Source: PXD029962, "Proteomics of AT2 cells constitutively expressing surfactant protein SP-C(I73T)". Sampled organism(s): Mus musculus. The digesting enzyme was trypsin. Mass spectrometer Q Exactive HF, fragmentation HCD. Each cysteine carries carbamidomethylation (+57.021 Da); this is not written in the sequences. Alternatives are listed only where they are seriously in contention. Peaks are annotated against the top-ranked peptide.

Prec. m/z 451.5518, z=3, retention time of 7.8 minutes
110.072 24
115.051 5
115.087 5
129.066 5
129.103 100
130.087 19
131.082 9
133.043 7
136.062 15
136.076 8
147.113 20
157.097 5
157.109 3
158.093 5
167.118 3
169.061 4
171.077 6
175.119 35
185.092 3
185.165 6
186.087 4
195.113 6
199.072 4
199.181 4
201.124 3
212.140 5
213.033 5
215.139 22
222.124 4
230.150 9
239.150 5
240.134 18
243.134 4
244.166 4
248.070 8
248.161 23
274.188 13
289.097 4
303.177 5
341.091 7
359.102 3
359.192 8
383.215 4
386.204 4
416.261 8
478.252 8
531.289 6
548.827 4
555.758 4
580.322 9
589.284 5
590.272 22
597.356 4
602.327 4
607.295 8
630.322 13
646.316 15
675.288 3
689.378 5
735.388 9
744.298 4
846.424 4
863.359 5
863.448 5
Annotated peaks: [(129.103, "y1-H2O"), (130.087, "y1-NH3"), (133.043, "imm(C(cam))"), (147.113, "y1"), (215.139, "a2"), (230.150, "y2-H2O"), (243.134, "b2"), (248.161, "y2"), (359.192, "y3-H2O"), (386.204, "internal QKE"), (478.252, "y4"), (555.758, "y9++"), (589.284, "y5-H2O"), (590.272, "y5-NH3"), (607.295, "y5"), (735.388, "y6"), (846.424, "y7-NH3"), (863.448, "y7")]
Rank 1: LESCQKETETK (prob. 0.99)
Modifications: only the fixed ones; Formula: C54H93N15O23S; Error: +3.4 ppm; Matched intensity: 46%; Cleavages seen: 7 of 10; Measured neutral mass: 1351.634 Da; Order not fixed by the main ion series: L1-E2, S3-C4, T8-E9